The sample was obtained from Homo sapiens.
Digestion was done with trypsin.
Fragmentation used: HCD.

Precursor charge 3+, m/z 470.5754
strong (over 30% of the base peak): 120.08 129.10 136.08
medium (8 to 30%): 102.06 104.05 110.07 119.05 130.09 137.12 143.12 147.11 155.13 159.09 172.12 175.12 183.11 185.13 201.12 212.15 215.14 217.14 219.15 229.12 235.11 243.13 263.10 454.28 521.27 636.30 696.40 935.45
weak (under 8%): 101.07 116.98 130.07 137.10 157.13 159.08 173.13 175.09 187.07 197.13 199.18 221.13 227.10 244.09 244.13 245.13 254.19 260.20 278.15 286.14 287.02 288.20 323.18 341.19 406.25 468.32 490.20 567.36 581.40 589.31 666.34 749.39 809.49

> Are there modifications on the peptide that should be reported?
Yes, this peptide carries deamidation on N8.

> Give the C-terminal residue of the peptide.
Lysine, K.

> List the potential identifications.
IDFVGELN[+0.9840]DKMK (99%)

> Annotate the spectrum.
147.11 = y1, 278.15 = y2, 406.25 = y3, 521.27 = y4, 636.30 = y5, 749.39 = y6, 935.45 = y8, 229.12 = b2, 129.10 = y1-H2O, 130.09 = y1-NH3, 201.12 = a2, 286.14 = int(VGE), 490.20 = int(N[+0.9840]DKM), 102.06 = E immonium, 104.05 = M immonium, 120.08 = F immonium

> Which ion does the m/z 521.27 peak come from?
m/z 521.27, ion y4, the last 4 residues (DKMK), charge 1+.